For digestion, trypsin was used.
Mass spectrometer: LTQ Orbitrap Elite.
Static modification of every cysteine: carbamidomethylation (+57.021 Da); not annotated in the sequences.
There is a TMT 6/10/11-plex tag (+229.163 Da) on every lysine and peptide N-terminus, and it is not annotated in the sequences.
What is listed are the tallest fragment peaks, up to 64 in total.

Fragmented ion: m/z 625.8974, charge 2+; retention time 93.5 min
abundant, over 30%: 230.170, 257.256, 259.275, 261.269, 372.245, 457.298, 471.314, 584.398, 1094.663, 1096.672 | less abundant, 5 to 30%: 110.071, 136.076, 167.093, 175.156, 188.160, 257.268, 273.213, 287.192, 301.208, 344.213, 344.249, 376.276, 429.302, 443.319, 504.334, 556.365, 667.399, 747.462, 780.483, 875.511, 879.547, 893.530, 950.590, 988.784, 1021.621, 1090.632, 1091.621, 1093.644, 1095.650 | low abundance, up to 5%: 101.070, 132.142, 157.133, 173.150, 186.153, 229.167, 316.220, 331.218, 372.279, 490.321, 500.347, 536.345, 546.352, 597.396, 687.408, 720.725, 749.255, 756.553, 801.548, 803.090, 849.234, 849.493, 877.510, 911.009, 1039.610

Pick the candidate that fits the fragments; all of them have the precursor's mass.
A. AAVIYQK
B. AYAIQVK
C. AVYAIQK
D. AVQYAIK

A, that is, AAVIYQK. In terms of matched b and y ions, the counts are 11 for A, 4 for B, 6 for C and 4 for D.

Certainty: 0.99
Marked peaks:
imm(Q)	101.07
imm(Y)	136.08
tag ion	230.17
a1	273.21
b1	301.21
a2	344.25
b2	372.25
y1	376.28
a3	443.32
b3	471.31
y2	504.33
b4	584.40
y3	667.40
b5	747.46
y4	780.48
y5	879.55
y6	950.59